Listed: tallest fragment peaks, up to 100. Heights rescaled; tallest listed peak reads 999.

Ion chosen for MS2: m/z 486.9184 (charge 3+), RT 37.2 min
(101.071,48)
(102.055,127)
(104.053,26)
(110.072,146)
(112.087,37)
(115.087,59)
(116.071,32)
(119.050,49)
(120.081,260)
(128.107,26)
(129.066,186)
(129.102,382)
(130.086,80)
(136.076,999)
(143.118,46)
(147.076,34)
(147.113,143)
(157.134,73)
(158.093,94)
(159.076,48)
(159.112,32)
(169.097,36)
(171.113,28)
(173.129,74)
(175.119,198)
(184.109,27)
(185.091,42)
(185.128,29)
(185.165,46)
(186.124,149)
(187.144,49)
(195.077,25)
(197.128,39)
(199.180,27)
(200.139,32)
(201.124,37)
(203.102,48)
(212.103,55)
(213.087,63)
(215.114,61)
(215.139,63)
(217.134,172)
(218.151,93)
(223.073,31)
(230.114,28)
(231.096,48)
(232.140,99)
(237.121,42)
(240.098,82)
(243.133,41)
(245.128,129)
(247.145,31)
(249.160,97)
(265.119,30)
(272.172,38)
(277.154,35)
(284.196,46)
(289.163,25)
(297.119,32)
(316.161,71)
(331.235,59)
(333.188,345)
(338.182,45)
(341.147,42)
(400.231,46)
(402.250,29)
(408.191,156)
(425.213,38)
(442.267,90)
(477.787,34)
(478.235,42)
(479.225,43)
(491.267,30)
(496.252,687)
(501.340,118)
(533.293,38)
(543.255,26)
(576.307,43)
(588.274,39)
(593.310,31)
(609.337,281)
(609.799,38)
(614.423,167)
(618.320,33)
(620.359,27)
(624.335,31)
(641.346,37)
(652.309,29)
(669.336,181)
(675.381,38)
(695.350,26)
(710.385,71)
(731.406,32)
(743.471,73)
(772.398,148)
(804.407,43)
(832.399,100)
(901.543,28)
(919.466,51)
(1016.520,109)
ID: EQGKPFYLYTGR (prob. 99%)
Precursor mass error: +2.1 ppm | Intensity explained: 57% | Bond coverage: 8 of 11 | Protein match: Tryptophan--tRNA ligase, cytoplasmic (TrpRS, Q0KI98) | Organism: Drosophila melanogaster | Precursor neutral mass: 1457.733 Da
Peaks accounted for:
y1: 175.119
y2: 232.140
y3: 333.188
y4: 496.252
y5: 609.337
y6: 772.398
y7: 919.466
y8: 1016.520
y1-NH3: 158.093
y2-NH3: 215.114
y3-NH3: 316.161
y4-NH3: 479.225
b2-H2O: 240.098
b3-H2O: 297.119
b4-H2O: 425.213
b6-H2O: 669.336
b7-H2O: 832.399
a1: 102.055
a2: 230.114
int TG: 159.076
int GK: 186.124
int PF-CO: 217.134
int YT-CO: 237.121
int PF: 245.128
int YL-CO: 249.160
int YT: 265.119
int YL: 277.154
int PFY: 408.191
immonium Q: 101.071
immonium R-NH3: 112.087
immonium F: 120.081
immonium Y: 136.076

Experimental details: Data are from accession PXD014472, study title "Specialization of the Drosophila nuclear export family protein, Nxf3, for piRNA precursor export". Sample source (organism): Drosophila melanogaster. Experimental condition: strain: w1118; material: ovary; genotype: wild type (control); time: 3-5 days old; treatment: Nxf3 immunoprecipitation; extract: anti-Nxf3 immunoprecipitate, on-bead trypsin digest. Proteolysis: trypsin. Acquired on Q Exactive HF with HCD.